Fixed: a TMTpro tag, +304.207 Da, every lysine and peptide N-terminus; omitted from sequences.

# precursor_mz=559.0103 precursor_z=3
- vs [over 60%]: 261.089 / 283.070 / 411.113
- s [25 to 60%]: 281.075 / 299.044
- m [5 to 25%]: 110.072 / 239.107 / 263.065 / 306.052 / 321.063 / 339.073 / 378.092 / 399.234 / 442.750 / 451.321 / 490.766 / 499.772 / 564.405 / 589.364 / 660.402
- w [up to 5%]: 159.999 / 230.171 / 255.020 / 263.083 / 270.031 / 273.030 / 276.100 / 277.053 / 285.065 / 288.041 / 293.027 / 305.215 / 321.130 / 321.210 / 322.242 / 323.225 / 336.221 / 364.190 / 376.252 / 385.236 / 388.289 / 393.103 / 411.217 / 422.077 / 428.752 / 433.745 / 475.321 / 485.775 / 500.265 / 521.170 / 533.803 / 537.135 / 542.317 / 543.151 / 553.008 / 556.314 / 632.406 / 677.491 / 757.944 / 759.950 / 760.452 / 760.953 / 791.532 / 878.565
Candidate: AVNAHSNILK (0.99)
Mods: only the fixed ones; Chemical formula: C62[13C]14H129N17[15N]4O20; Theoretical neutral mass: 1674.0074 Da; Explained intensity: 19%; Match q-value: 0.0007; From protein: MICOS complex subunit MIC60 (IMMT, Q16891); Observed mass: 1674.009 Da
Explained peaks: 110.072 imm(H) | 660.402 b4 | 564.405 y2 | 451.321 y1 | 589.364 b3 | 442.750 b6²⁺ | 399.234 b5²⁺ | 499.772 b7²⁺ | 490.766 b7-H2O²⁺ | 878.565 y5 | 791.532 y4 | 556.314 b8²⁺ | 433.745 b6-H2O²⁺ | 677.491 y3 | 553.008 precursor-H2O³⁺ | 475.321 b2 | 632.406 a4 | 305.215 intact tag | 376.252 b1

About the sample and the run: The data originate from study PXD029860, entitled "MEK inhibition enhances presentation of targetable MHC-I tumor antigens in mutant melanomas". Derived from Homo sapiens. The sample: strain: IPC-298; material: melanoma cells. Digestion enzyme: trypsin. Instrument: Orbitrap Exploris 480 (fragmentation by HCD).